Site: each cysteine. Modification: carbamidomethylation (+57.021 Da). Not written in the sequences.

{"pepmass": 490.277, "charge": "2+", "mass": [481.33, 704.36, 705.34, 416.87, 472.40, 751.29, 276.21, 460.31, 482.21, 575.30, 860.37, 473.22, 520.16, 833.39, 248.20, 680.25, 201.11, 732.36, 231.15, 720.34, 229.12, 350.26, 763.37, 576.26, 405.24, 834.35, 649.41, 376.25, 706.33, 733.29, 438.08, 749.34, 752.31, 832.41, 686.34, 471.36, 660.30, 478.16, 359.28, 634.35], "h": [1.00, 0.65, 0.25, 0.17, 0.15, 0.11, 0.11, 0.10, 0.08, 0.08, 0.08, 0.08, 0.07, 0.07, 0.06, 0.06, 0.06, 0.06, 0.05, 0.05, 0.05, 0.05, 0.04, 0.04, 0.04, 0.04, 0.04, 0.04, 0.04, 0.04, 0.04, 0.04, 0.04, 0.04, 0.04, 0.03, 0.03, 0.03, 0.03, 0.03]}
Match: FKEDLVTK (confidence 0.99)
Matched intensity: 66%; Cleavages seen: 6 of 7; Precursor neutral mass: 978.539 Da; Order taken from the database: L5-V6
Peak labels: y4 at 460.31 | y5 at 575.30 | y6 at 704.36 | y7 at 832.41 | y7²⁺ at 416.87 | b2 at 276.21 | b3 at 405.24 | b4 at 520.16 | b6 at 732.36 | b7 at 833.39 | y6-H2O at 686.34 | precursor-H2O²⁺ at 481.33 | y6 iso1 at 705.34 | b7 iso1 at 834.35

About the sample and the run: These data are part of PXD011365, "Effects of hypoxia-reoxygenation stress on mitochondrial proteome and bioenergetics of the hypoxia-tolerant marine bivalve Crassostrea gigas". Biological source: Magallana gigas. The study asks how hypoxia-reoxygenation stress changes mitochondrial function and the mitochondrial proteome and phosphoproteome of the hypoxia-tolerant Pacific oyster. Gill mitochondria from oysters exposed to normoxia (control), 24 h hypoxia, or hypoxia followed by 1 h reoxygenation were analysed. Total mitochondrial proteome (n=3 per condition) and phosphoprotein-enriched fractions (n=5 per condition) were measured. Recorded for this sample: material: gill mitochondria; extract: phosphoprotein-enriched mitochondrial proteins. The sample was digested using trypsin. Fragment m/z values are accurate only to about 0.5.